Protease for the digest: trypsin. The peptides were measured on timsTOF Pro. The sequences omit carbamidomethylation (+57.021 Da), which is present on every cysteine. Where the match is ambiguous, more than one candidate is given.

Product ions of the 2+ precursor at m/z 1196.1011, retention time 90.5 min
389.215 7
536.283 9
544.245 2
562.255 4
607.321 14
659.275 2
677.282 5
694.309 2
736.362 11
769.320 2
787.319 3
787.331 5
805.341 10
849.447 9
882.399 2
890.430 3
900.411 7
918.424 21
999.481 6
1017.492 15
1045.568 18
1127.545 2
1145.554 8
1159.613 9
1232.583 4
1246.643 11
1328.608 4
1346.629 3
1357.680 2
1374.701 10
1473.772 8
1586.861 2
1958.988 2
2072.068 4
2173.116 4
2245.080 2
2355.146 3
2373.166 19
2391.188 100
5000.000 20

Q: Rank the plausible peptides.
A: SMTLEDQIVQSNPVLEAFGNAK (99%)

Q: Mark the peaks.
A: y4 (389.215), y5 (536.283), y6 (607.321), y7 (736.362), y8 (849.447), y10 (1045.568), y11 (1159.613), y12 (1246.643), y13 (1374.701), y14 (1473.772), y15 (1586.861), y18 (1958.988), y19 (2072.068), y20 (2173.116), b5 (562.255), b6 (677.282), b7 (805.341), b8 (918.424), b9 (1017.492), b10 (1145.554), b11 (1232.583), b12 (1346.629), b21 (2245.080), y13-NH3 (1357.680), b5-H2O (544.245), b6-H2O (659.275), b7-H2O (787.331), b8-H2O (900.411), b9-H2O (999.481), b10-H2O (1127.545), b12-H2O (1328.608), a8 (890.430), parent (2391.188)

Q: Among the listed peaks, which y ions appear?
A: y4, y5, y6, y7, y8, y10, y11, y12, y13, y14, y15, y18, y19 and y20.

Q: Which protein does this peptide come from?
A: Myosin heavy chain (EDS130_LOCUS11407, A0A814BX04, Adineta ricciae), residues 217 to 238 (not unique: other genes encoding it, 8).

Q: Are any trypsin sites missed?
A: No missed cleavages.

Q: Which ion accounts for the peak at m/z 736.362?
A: At m/z 736.362: y7, corresponding to the last 7 residues (EAFGNAK), charge 1+.